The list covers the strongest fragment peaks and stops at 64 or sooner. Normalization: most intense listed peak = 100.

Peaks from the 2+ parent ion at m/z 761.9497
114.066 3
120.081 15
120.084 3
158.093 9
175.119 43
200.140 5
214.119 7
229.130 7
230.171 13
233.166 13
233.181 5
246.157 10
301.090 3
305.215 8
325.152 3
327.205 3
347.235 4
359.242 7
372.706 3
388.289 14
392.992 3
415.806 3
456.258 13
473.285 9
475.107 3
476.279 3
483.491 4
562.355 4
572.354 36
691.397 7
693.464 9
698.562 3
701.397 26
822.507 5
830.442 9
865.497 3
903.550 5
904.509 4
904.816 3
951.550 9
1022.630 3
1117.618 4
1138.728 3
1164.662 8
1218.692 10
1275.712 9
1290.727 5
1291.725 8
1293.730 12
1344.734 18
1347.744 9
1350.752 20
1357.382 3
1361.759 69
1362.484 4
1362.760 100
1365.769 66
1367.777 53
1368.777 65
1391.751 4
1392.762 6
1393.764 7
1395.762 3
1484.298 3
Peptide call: FLK(+304.21)EEVNIAR
Estimated confidence: confident, 99%
Modified residues: a TMTpro tag on K3; Precursor error: +0.6 ppm; Share of listed intensity explained: 30%; Backbone bonds with an ion: 7 of 9; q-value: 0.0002; From protein: Neuronal-specific septin-3 (Septin3, Q9Z1S5); Organism: Mus musculus; Neutral mass: 1521.885 Da; Residues whose order the peaks leave open: F1-K3
Fragment assignments: 175.119 y1 | 572.354 y5 | 701.397 y6 | 120.081 Imm-F | 456.258 y4-NH3 | 233.166 a2 | 246.157 y2 | 158.093 y1-NH3 | 830.442 y7 | 473.285 y4 | 693.464 b3 | 951.550 b5 | 1164.662 b7 | 305.215 cleaved tag | 229.130 y2-NH3 | 359.242 y3 | 691.397 int. K(+304.21)EE | 822.507 b4 | 327.205 int. VNI | 476.279 b5++

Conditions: organism=Mus musculus. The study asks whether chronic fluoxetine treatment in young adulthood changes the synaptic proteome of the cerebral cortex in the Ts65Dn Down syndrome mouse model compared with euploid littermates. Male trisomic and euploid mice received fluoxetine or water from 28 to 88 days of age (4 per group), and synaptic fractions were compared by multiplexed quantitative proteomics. The sample: strain: Ts65Dn x B6C3F1 offspring; material: cerebral cortex synaptic fraction; extract: Triton-insoluble synaptic fraction. The digest was prepared with trypsin. Measurements were performed with Orbitrap Fusion as the instrument.